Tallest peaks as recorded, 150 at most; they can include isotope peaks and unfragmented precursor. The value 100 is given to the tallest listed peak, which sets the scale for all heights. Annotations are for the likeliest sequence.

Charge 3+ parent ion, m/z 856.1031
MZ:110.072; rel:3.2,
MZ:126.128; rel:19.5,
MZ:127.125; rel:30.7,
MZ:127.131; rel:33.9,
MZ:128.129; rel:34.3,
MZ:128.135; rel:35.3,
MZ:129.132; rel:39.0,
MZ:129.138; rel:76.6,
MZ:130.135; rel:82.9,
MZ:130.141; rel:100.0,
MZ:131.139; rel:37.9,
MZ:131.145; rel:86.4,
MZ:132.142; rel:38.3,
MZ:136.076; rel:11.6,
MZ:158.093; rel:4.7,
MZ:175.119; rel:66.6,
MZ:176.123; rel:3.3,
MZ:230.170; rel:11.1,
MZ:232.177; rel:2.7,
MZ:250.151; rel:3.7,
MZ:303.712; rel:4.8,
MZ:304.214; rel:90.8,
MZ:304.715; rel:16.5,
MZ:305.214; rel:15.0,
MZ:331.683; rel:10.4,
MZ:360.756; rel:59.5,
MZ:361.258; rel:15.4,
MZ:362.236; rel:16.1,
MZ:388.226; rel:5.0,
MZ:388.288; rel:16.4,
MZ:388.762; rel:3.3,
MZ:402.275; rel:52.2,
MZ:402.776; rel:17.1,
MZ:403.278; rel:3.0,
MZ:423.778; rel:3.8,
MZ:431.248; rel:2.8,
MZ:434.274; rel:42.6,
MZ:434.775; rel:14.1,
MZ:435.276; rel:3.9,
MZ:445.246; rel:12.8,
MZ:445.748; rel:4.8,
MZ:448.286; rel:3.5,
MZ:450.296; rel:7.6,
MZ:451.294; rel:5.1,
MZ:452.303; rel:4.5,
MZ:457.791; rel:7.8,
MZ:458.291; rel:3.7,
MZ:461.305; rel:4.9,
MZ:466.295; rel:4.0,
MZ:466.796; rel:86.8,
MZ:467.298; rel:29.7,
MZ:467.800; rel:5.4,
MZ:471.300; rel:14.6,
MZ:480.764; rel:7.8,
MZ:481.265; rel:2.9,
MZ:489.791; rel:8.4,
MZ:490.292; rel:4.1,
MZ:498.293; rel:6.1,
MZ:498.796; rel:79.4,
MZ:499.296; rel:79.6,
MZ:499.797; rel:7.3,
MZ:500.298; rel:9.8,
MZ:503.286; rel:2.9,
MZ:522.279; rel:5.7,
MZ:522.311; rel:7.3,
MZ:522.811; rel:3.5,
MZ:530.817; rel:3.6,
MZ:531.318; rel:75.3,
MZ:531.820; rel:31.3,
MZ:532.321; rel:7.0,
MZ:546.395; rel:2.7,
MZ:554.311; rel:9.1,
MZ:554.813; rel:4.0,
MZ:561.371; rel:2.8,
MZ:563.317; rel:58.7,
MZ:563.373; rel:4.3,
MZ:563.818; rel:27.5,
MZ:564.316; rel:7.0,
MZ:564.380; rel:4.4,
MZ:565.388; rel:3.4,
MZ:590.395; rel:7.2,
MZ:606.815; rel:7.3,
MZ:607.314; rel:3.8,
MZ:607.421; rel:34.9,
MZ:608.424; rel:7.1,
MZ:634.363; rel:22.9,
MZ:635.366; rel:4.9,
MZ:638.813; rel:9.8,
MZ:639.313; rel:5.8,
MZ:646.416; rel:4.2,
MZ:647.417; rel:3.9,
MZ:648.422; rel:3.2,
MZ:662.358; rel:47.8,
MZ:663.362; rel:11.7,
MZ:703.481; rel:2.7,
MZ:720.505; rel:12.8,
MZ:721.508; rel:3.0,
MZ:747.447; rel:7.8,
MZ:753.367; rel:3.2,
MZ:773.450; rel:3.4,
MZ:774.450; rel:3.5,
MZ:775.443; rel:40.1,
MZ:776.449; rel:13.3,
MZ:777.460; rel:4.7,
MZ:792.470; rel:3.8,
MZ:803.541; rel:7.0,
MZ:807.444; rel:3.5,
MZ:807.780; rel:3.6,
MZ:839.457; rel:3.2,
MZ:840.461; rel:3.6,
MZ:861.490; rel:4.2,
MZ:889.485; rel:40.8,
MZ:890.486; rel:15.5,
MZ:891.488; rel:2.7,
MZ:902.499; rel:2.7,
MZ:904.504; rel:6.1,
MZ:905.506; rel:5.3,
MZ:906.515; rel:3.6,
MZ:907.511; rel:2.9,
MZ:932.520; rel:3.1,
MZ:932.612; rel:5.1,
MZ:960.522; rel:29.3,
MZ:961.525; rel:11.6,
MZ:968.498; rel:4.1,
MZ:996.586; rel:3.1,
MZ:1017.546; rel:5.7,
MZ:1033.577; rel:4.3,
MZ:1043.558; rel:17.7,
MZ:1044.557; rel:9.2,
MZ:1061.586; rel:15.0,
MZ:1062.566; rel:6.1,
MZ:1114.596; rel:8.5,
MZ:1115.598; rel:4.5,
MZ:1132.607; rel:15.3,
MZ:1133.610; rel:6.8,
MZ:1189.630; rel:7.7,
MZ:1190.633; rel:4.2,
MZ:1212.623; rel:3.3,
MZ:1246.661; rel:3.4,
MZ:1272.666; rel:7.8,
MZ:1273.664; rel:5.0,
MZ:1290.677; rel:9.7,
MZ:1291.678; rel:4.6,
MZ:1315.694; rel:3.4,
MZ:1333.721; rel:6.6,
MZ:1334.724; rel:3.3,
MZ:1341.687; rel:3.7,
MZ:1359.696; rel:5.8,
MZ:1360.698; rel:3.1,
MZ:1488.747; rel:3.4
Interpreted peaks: 175.119 (y1), 607.421 (y2), 304.214 (y2++), 720.505 (y3), 360.756 (y3++), 434.274 (y4++), 996.586 (y5), 498.796 (y5++), 563.317 (y6++), 638.813 (y7++), 753.367 (y10++), 362.236 (b1), 499.296 (b2), 250.151 (b2++), 662.358 (b3), 331.683 (b3++), 775.443 (b4), 388.226 (b4++), 889.485 (b5), 445.246 (b5++), 960.522 (b6), 480.764 (b6++), 1132.607 (b8), 1189.630 (b9), 1290.677 (b10), 158.093 (y1-NH3), 590.395 (y2-NH3), 703.481 (y3-NH3), 803.541 (y4-CH4SO), 402.275 (y4-CH4SO++), 466.796 (y5-CH4SO++), 489.791 (y5-H2O++), 531.318 (y6-CH4SO++), 554.311 (y6-H2O++), 1212.623 (y7-CH4SO), 606.815 (y7-CH4SO++), 1043.558 (b7-H2O), 522.279 (b7-H2O++), 1114.596 (b8-H2O), 1272.666 (b10-H2O), 471.300 (a2), 634.363 (a3), 747.447 (a4), 861.490 (a5), 546.395 (internal IK[+304.2071]), 110.072 (imm H), 136.076 (imm Y), 305.214 (whole tag), 126.128 (reporter), 127.125 (reporter), 127.131 (reporter), 128.129 (reporter), 128.135 (reporter), 129.132 (reporter), 129.138 (reporter), 130.135 (reporter), 130.141 (reporter), 131.139 (reporter), 131.145 (reporter), 132.142 (reporter), 176.123 (y1 isotope), 304.715 (y2++ isotope), 361.258 (y3++ isotope), 402.776 (y4-CH4SO++ isotope), 403.278 (y4-CH4SO++ 2nd isotope), 434.775 (y4++ isotope), 435.276 (y4++ 2nd isotope), 445.748 (b5++ isotope), 467.298 (y5-CH4SO++ isotope), 467.800 (y5-CH4SO++ 2nd isotope), 481.265 (b6++ isotope), 490.292 (y5-H2O++ isotope), 500.298 (b2 isotope), 531.820 (y6-CH4SO++ isotope), 532.321 (y6-CH4SO++ 2nd isotope), 554.813 (y6-H2O++ isotope), 563.818 (y6++ isotope), 564.316 (y6++ 2nd isotope), 607.314 (y7-CH4SO++ isotope), 608.424 (y2 isotope), 635.366 (a3 isotope), 639.313 (y7++ isotope), 663.362 (b3 isotope), 721.508 (y3 isotope), 776.449 (b4 isotope), 890.486 (b5 isotope), 891.488 (b5 2nd isotope), 961.525 (b6 isotope), 1044.557 (b7-H2O isotope), 1115.598 (b8-H2O isotope), 1133.610 (b8 isotope), 1190.633 (b9 isotope), 1273.664 (b10-H2O isotope), 1291.678 (b10 isotope)
Proposed peptide: [+304.2071]-GHYLNATAGTC[+47.9847]EEM[+15.9949]IK[+304.2071]R (tentative) / [+304.2071]-GHYLNATAGTC[+47.9847]EEM[+15.9949]LK[+304.2071]R (tentative)
Leucine and isoleucine cannot be told apart here.

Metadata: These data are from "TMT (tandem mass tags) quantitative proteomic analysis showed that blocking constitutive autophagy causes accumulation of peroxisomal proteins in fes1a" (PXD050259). The analysed material came from Arabidopsis thaliana. The proteins had been digested by trypsin. Instrument used: Q Exactive HF. Fragmentation used: HCD.